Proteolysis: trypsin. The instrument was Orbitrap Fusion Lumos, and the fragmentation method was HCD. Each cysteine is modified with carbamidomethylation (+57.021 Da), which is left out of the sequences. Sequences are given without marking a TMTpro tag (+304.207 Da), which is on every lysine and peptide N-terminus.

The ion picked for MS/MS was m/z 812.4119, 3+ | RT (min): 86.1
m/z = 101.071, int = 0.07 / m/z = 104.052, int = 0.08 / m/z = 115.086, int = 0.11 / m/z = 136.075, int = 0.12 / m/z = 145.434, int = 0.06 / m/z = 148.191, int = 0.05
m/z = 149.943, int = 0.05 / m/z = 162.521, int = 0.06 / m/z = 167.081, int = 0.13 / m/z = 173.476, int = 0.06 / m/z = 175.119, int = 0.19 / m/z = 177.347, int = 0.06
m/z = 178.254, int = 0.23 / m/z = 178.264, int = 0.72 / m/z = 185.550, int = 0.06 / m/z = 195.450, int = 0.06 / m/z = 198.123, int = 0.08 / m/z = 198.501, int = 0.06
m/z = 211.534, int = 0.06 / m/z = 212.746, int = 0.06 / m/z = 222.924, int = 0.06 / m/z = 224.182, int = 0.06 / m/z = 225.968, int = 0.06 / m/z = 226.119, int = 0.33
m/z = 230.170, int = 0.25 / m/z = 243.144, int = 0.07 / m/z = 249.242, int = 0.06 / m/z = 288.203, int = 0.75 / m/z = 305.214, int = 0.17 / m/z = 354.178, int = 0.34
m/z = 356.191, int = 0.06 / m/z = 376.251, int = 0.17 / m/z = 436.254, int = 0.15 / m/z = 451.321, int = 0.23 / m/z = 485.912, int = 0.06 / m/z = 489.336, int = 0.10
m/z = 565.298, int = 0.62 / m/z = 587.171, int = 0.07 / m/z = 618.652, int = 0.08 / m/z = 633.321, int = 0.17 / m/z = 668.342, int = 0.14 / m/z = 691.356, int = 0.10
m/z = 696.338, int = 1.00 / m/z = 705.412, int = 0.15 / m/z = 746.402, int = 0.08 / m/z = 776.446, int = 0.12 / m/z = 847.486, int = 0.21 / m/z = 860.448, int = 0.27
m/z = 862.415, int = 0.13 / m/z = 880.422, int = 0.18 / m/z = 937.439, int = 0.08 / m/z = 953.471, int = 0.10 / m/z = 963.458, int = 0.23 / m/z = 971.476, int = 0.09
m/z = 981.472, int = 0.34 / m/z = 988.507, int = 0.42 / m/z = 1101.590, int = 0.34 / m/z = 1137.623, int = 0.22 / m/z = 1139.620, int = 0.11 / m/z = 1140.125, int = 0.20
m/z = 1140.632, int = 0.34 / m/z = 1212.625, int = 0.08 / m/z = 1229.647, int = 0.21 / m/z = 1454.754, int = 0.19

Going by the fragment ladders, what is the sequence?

For precursor m/z 812.4119 and charge 3+: neutral mass 2434.214 Da.

Reading the y ions from the C-terminus, with water plus a proton (19.018) as the start:
y1 175.119: +156.101 = R
y2 288.203: +113.084 = L/I
y 633.321: +345.118 = a stretch of undetermined residues
y 746.402: +113.081 = L/I
y 860.448: +114.046 = N
y 988.507: +128.059 = Q
y 1101.590: +113.083 = L/I
y 1229.647: +128.057 = Q
y 1454.754: +225.107 = tentatively P + Q, order unknown
What is left from the last y ion to MH+: 980.47 = a stretch of undetermined residues

b series from the N-terminal end, starting value H+ (1.007):
b1 436.254: +435.247 = M with the terminal +304.21
b2 565.298: +129.044 = E
b3 696.338: +131.040 = M
b5 880.422: +184.084 = tentatively P + S, order unknown
b6 981.472: +101.050 = T

What the steps support is MEM<gap 184.084>T<gap 225.107>QLQNL<gap 345.118>LR; they leave the rest open. Any L could be I.

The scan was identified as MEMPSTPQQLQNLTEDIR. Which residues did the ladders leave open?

184.084: PS, 184.085 by calculation
225.107: PQ, 225.111 by calculation
345.118: TED, 345.117 by calculation
The whole peptide comes to 2434.216 Da, against 2434.214 measured.

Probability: 99%
Peak annotations: 101.071: Q immonium | 104.052: M immonium | 175.119: y1 | 198.123: internal PQ-28 | 226.119: internal PQ | 288.203: y2 | 305.214: cleaved tag | 354.178: internal PQQ | 356.191: internal LQN | 436.254: b1 | 565.298: b2 | 633.321: y5 | 668.342: a3 | 696.338: b3 | 746.402: y6 | 860.448: y7 | 862.415: b5-18 | 880.422: b5 | 953.471: a6 | 963.458: b6-18 | 971.476: y8-17 | 981.472: b6 | 988.507: y8 | 1101.590: y9 | 1212.625: y10-17 | 1229.647: y10 | 1454.754: y12